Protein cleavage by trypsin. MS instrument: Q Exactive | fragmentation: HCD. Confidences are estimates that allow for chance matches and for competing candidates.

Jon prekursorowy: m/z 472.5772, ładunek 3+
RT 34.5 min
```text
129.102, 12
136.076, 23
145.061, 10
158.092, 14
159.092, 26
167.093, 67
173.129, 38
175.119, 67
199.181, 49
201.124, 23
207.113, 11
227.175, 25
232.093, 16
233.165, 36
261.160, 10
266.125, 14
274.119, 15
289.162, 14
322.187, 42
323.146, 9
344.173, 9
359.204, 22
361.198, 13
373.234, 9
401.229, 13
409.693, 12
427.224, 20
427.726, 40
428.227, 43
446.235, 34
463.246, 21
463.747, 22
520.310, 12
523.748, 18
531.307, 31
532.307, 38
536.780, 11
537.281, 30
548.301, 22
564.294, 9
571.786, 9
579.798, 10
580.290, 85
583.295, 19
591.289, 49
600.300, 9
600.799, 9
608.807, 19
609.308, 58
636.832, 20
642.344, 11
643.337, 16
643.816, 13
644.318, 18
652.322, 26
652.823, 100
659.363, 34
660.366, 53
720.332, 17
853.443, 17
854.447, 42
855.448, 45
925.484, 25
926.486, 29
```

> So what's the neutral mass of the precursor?
Applying (m/z − 1.00728) × 3 yields 1414.710 Da.

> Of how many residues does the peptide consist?
Residues: 12.

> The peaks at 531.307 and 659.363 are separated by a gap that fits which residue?
Taking the difference yields 128.056, in agreement with glutamine (Q), residue mass 128.059.

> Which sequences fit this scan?
#1 LSGSFAH[+57.0215]QGLWR | very likely, 90%

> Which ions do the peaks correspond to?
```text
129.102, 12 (n/a)
136.076, 23 (n/a)
145.061, 10 (n/a)
158.092, 14 (y1-NH3)
159.092, 26 (imm(W))
167.093, 67 (n/a)
173.129, 38 (a2)
175.119, 67 (y1)
199.181, 49 (n/a)
201.124, 23 (b2)
207.113, 11 (n/a)
227.175, 25 (n/a)
232.093, 16 (n/a)
233.165, 36 (n/a)
261.160, 10 (n/a)
266.125, 14 (n/a)
274.119, 15 (n/a)
289.162, 14 (n/a)
322.187, 42 (n/a)
323.146, 9 (n/a)
344.173, 9 (y2-NH3)
359.204, 22 (n/a)
361.198, 13 (y2)
373.234, 9 (n/a)
401.229, 13 (n/a)
409.693, 12 (n/a)
427.224, 20 (y6 2+)
427.726, 40 (n/a)
428.227, 43 (n/a)
446.235, 34 (n/a)
463.246, 21 (n/a)
463.747, 22 (n/a)
520.310, 12 (n/a)
523.748, 18 (n/a)
531.307, 31 (y4)
532.307, 38 (n/a)
536.780, 11 (n/a)
537.281, 30 (n/a)
548.301, 22 (n/a)
564.294, 9 (n/a)
571.786, 9 (n/a)
579.798, 10 (y9 2+)
580.290, 85 (n/a)
583.295, 19 (n/a)
591.289, 49 (n/a)
600.300, 9 (n/a)
600.799, 9 (n/a)
608.807, 19 (n/a)
609.308, 58 (n/a)
636.832, 20 (n/a)
642.344, 11 (n/a)
643.337, 16 (n/a)
643.816, 13 (n/a)
644.318, 18 (n/a)
652.322, 26 (n/a)
652.823, 100 (n/a)
659.363, 34 (y5)
660.366, 53 (n/a)
720.332, 17 (n/a)
853.443, 17 (y6)
854.447, 42 (n/a)
855.448, 45 (n/a)
925.484, 25 (n/a)
926.486, 29 (n/a)
```

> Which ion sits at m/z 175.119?
The ion observed at m/z 175.119 is y1. It represents the last residue (R), charge 1+.

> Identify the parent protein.
Lens fiber membrane intrinsic protein (LIM2, P55344), residues 33 to 44.

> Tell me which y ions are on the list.
y1, y2, y4, y5, y6 and y9.